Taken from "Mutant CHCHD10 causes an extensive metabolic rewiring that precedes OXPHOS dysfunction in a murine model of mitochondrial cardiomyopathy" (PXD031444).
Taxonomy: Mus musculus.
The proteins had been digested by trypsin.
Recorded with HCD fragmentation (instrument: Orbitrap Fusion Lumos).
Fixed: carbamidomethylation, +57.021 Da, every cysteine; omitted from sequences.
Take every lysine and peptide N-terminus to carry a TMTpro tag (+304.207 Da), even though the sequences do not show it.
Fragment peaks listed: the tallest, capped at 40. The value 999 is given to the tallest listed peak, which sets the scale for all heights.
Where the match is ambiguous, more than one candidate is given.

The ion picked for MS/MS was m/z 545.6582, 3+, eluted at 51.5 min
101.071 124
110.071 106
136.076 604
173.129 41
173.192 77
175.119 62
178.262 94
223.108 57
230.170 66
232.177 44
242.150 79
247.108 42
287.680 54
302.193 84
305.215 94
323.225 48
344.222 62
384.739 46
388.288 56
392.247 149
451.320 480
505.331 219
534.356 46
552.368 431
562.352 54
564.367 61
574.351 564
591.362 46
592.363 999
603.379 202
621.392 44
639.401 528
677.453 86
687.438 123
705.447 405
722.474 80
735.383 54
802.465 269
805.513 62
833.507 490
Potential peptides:
* SLSLQYSTK (prob. 99%)
Theoretical neutral mass: 1633.9536 Da; Error: -0.5 ppm; Share of listed intensity explained: 81%; Backbone bonds with an ion: 8 of 8; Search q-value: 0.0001; Protein's organism: Mus musculus; Measured neutral mass: 1633.953 Da
Fragment annotation: 101.071 imm. Q, 136.076 imm. Y, 242.150 int(LQ), 305.215 intact tag, 392.247 b1, 451.320 y1, 505.331 b2, 534.356 y2-H2O, 552.368 y2, 564.367 a3, 574.351 b3-H2O, 592.363 b3, 621.392 y3-H2O, 639.401 y3, 677.453 a4, 687.438 b4-H2O, 705.447 b4, 802.465 y4, 805.513 a5, 833.507 b5